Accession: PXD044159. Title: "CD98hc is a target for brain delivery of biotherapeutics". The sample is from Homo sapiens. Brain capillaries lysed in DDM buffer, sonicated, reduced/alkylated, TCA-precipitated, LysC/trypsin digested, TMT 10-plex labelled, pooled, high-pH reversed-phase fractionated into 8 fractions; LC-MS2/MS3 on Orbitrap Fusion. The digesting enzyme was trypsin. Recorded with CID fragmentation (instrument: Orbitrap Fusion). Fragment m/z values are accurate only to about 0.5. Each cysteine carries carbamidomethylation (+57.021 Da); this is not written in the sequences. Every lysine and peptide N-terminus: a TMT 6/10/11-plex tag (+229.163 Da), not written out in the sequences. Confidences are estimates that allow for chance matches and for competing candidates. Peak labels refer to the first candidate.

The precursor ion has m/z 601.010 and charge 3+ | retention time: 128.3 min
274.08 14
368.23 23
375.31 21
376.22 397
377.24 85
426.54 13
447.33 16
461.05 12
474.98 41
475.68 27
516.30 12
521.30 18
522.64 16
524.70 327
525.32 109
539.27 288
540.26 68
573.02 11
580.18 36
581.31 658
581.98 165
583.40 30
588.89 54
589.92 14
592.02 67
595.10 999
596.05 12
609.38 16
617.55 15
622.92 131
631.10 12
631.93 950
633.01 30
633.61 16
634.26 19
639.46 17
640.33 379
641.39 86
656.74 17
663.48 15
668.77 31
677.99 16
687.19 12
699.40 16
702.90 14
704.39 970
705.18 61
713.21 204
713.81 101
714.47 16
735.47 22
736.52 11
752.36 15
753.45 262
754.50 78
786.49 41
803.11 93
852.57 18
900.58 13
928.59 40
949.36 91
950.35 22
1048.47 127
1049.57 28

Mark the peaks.
| m/z | ion |
|---|---|
| 376.22 | y1 +K |
| 539.27 | y2 +Y |
| 640.33 | y3 +T |
| 753.45 | y4 +L |
| 786.49 | b5 |
| 949.36 | b6 +Y |
| 475.68 | b6++ |
| 1048.47 | b7 +V |
| 524.70 | b7++ |
| 581.31 | b8++ +L |
| 631.93 | b9++ +T |
| 713.21 | b10++ +Y |
| 735.47 | y4-H2O |
| 622.92 | b9-H2O++ |
| 704.39 | b10-H2O++ |
| 595.10 | precursor-H2O+++ |
| 377.24 | y1 iso1 |
| 540.26 | y2 iso1 |
| 641.39 | y3 iso1 |
| 736.52 | y4-H2O iso1 |
| 754.50 | y4 iso1 |
| 950.35 | b6 iso1 |
| 1049.57 | b7 iso1 |

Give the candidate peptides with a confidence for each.
1) AEIENYVLTYK - high

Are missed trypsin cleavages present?
No site was missed.

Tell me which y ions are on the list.
y1, y2, y3 and y4.

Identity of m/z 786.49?
The peak at m/z 786.49 is the ion b5, which here means the first 5 residues (AEIEN), charge 1+.

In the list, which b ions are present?
b5, b6, b7, b8, b9 and b10.